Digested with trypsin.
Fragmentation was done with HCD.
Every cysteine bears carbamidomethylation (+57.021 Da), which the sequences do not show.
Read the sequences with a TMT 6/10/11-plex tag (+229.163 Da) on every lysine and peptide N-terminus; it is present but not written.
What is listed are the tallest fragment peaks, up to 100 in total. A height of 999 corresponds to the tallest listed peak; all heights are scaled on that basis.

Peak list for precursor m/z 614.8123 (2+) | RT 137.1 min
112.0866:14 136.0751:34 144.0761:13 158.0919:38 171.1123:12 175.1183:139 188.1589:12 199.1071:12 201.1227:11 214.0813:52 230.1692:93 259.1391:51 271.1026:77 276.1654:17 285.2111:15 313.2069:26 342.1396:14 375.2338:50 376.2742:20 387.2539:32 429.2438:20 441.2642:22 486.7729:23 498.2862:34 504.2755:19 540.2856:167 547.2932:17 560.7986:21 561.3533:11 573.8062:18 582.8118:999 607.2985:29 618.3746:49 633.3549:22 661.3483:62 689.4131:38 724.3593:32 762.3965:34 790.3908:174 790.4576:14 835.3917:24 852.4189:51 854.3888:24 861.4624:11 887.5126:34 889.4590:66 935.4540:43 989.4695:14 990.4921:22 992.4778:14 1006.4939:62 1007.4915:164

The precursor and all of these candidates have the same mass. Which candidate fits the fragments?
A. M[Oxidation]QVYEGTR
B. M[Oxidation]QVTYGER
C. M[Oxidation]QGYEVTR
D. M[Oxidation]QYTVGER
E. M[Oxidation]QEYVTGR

Choice C, M[Oxidation]QGYEVTR.

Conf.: 99%
Fragment annotation:
  112.0866 imm R-NH3
  136.0751 imm Y
  158.0919 y1-NH3+
  175.1183 y1+
  230.1692 intact tag
  259.1391 y2-NH3+
  276.1654 y2+
  375.2338 y3+
  441.2642 b2-CH4SO+
  498.2862 b3-CH4SO+
  504.2755 y4+
  582.8118 precursor-CH4SO++
  661.3483 b4-CH4SO+
  724.3593 y6+
  790.3908 b5-CH4SO+
  835.3917 y7-NH3+
  852.4189 y7+
  854.3888 b5+
  889.4590 b6-CH4SO+
  935.4540 b6-H2O+